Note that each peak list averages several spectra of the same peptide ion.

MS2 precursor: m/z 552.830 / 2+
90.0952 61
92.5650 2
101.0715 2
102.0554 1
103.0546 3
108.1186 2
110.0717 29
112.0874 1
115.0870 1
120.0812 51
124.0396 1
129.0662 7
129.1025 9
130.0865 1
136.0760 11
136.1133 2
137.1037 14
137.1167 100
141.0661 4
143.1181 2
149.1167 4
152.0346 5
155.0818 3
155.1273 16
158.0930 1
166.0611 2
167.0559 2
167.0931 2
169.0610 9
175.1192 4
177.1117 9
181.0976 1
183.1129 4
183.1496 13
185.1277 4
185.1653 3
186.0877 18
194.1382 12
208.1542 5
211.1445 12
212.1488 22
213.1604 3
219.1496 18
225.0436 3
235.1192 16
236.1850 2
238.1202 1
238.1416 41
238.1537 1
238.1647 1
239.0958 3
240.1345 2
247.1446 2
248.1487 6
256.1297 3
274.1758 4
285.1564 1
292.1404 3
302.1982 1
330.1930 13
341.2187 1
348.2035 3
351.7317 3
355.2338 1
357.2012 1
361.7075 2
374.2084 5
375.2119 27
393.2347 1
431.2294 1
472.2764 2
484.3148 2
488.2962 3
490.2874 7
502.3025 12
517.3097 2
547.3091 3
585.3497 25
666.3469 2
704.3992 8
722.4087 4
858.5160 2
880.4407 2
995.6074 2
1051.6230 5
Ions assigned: imm. H = 110.0717 | imm. F = 120.0812 | imm. Y = 136.0760 | y1-H2O = 137.1167 | y1 = 155.1273 | y2-H2O = 194.1382 | y2 = 212.1488 | a2 = 219.1496 | b2 = 247.1446 | internal HPI = 348.2035 | y3-H2O = 357.2012 | y6^2 = 361.7075 | internal PIY = 374.2084 | y3 = 375.2119 | internal PIYG = 431.2294 | internal K(+8.01)HPI = 484.3148 | y4 = 488.2962 | b4-H2O = 502.3025 | y5 = 585.3497 | y6 = 722.4087 | y7 = 858.5160
Best hit: FVK(+8.01)HPIYGK(+8.01) - 0.99
PTMs: a heavy SILAC label on K3 and a heavy SILAC label on K9
Elemental formula: C42[13C]12H81N9[15N]4O11
Share of listed intensity explained: 49%
Cleavages seen: 7 of 8
Source protein: Small ribosomal subunit protein uS17 (rpsQ, P0AG63)
Residues whose order the peaks leave open: F1-V2

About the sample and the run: Source organism: Escherichia coli. Peptide fragmentation: HCD.